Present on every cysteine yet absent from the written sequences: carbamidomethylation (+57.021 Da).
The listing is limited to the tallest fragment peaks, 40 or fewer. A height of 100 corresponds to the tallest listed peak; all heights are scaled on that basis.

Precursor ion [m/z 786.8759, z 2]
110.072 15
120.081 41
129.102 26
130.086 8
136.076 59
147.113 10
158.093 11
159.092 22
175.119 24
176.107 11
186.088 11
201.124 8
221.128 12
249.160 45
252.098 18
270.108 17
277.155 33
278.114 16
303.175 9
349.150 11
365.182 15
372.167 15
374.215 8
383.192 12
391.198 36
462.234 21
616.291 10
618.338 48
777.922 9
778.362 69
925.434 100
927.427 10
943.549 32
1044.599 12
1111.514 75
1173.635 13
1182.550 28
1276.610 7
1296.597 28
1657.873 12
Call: LYNAWFCPFAQR, probability 99%
Mods: only the fixed ones; Backbone bonds with an ion: 9 of 11; Residues whose order the peaks leave open: L1-Y2, P8-F9
Interpreted peaks: immonium F at 120.081; immonium Y at 136.076; y(1)-NH3 at 158.093; immonium W at 159.092; y(1) at 175.119; NA internal at 186.088; a(2) at 249.160; b(2) at 277.155; YN internal at 278.114; y(2) at 303.175; YNA internal at 349.150; NAW internal at 372.167; y(3) at 374.215; b(3) at 391.198; b(4) at 462.234; y(5) at 618.338; y(6) at 778.362; y(7) at 925.434; y(8) at 1111.514; y(9) at 1182.550; y(10) at 1296.597

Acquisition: organism=Nematostella vectensis. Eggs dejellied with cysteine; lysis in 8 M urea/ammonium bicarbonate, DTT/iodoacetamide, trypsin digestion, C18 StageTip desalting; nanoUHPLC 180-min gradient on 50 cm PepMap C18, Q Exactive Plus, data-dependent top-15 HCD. Proteolysis: trypsin. Fragment m/z values are singly charged equivalents where a charge could be assigned, and as recorded otherwise.